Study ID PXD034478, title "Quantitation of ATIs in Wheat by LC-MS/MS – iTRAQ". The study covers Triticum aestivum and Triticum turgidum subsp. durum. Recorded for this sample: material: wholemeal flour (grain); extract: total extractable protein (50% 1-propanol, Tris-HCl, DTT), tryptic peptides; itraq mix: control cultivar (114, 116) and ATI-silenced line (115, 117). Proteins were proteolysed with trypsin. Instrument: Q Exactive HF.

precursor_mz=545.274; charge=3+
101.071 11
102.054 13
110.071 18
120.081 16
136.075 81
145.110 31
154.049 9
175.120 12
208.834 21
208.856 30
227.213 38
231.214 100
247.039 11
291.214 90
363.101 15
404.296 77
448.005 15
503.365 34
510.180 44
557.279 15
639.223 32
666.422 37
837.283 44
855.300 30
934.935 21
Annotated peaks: immonium E = 102.054, immonium Y = 136.075, tag ion = 145.110, y1 = 291.214, y2 = 404.296, y3 = 503.365, b3 = 510.180, b4 = 639.223, y4 = 666.422, b6-H2O = 837.283, b6 = 855.300
Sequence: [+144.1021]-C[+45.9877]TDEESLYVLK[+144.1021]
Assignment confidence: confident, 99%
Mods: an iTRAQ 4-plex tag on the N-terminus, methylthio (MMTS) blocking on C1 and an iTRAQ 4-plex tag on K11
Chemical formula: C65[13C]6H116N14[15N]2O23S2
Bonds covered: 7 of 10
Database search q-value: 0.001